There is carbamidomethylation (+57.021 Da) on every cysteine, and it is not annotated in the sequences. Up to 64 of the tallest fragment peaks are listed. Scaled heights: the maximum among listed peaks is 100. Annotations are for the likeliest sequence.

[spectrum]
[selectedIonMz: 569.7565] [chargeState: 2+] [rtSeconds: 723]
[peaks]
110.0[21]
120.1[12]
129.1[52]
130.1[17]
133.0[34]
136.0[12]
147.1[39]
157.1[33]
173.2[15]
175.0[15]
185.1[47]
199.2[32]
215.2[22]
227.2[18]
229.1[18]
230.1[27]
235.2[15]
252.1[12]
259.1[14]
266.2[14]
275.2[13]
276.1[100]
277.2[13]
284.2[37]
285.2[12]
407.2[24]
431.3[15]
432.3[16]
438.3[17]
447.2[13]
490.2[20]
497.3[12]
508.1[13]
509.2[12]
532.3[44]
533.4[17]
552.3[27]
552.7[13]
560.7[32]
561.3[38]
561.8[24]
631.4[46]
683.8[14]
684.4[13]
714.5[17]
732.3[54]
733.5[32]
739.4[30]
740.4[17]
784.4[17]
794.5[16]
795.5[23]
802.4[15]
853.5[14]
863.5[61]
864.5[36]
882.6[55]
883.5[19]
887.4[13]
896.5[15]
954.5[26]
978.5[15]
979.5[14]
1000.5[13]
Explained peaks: b2 276.1; y7 863.5; y6 732.3; y1-H2O 129.1; y5 631.4; y4 532.3; y1 147.1; y2 284.2; y7 M+1 864.5; a1 133.0; y6 M+1 733.5; precursor-H2O 2+ 560.7; b3 407.2; Imm-H 110.0; b4-H2O 490.2; y4 M+1 533.4; y6-H2O 714.5; y7 2+ 432.3; y8 978.5; y3 431.3; y2-H2O 266.2; b4 508.1; Imm-F 120.1
Proposed peptide: CDMTVTFHK
Assignment confidence: 99%
Formula: C48H75N13O15S2
Calculated monoisotopic mass: 1137.4947 Da
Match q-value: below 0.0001
Protein match: NAD(P)H-hydrate epimerase (nnrE, A9A432)
Protein's organism: Nitrosopumilus maritimus
Observed mass: 1137.498 Da

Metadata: The sample comes from Nitrosopumilus maritimus SCM1. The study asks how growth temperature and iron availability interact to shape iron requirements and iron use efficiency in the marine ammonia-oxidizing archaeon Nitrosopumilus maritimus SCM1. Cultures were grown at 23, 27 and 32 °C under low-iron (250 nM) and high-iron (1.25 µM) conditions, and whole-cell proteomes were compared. Conditions of this sample: strain: SCM1; material: whole cells; medium: trace metal clean medium with 1 mM ammonia. Protein digestion was performed with trypsin. Spectrometer: Orbitrap Fusion. The fragment scans are low resolution (about ±0.5 m/z).